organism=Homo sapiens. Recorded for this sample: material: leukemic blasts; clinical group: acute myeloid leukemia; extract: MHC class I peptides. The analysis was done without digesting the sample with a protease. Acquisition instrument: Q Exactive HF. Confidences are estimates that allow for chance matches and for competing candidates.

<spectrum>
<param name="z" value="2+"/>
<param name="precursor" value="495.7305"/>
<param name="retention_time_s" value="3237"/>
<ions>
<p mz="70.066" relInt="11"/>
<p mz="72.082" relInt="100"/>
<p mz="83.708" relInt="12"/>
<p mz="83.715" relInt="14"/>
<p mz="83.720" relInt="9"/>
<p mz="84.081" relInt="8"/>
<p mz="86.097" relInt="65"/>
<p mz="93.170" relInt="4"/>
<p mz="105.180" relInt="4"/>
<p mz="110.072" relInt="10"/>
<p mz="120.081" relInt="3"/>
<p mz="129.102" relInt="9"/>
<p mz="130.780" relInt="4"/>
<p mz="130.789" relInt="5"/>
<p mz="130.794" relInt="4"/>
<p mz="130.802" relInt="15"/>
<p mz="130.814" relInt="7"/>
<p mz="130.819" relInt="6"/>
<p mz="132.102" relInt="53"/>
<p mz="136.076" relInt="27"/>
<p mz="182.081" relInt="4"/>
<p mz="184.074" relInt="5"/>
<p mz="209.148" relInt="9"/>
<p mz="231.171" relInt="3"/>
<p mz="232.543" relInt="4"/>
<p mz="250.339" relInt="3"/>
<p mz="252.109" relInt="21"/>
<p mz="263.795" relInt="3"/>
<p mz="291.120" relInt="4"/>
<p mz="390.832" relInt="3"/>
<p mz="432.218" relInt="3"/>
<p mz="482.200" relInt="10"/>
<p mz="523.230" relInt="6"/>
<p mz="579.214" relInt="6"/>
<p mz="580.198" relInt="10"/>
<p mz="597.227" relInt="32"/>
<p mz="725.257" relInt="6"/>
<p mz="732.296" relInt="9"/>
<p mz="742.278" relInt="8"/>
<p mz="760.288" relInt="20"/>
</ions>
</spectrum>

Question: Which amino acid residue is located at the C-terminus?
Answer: L/I, that is, leucine or isoleucine.

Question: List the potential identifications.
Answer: NHTEDYVL
Posterior probability: 0.99
Other contenders: none

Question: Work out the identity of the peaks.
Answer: 72.082 (imm V); 86.097 (imm L/I); 110.072 (imm H); 132.102 (y1); 136.076 (imm Y); 231.171 (y2); 252.109 (b2); 482.200 (b4); 579.214 (b5-18); 580.198 (b5-17); 597.227 (b5); 732.296 (a6); 742.278 (b6-18); 760.288 (b6)